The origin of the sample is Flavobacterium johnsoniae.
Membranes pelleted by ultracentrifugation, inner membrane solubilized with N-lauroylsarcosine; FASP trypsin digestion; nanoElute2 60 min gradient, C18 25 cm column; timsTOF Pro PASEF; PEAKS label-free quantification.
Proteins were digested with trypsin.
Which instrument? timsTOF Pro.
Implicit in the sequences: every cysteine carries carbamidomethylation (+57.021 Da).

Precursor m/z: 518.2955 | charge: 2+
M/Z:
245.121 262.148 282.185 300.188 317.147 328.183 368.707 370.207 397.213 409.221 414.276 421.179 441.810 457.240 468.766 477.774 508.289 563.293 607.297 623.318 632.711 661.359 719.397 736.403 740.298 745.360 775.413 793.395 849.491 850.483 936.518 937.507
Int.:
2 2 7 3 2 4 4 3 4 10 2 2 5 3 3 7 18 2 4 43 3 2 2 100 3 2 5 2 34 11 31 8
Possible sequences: {"VSILDVFSR": "99%"}
Calculated mass: 1034.5760 Da
Bonds covered: 7 of 8
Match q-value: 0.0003
Protein: ATP-dependent Clp protease proteolytic subunit (clpP, A0A1M6RHV8)
Residues: 46-54
Taxon: Flavobacterium johnsoniae
Measured neutral mass: 1034.576 Da
Specificity: one end was not made by the enzyme
Peak identities: y2-NH3 = 245.121 | y2 = 262.148 | b3-H2O = 282.185 | b3 = 300.188 | y6^2+ = 368.707 | y3 = 409.221 | y8^2+ = 468.766 | y4 = 508.289 | y5 = 623.318 | y6 = 736.403 | y7 = 849.491 | y8 = 936.518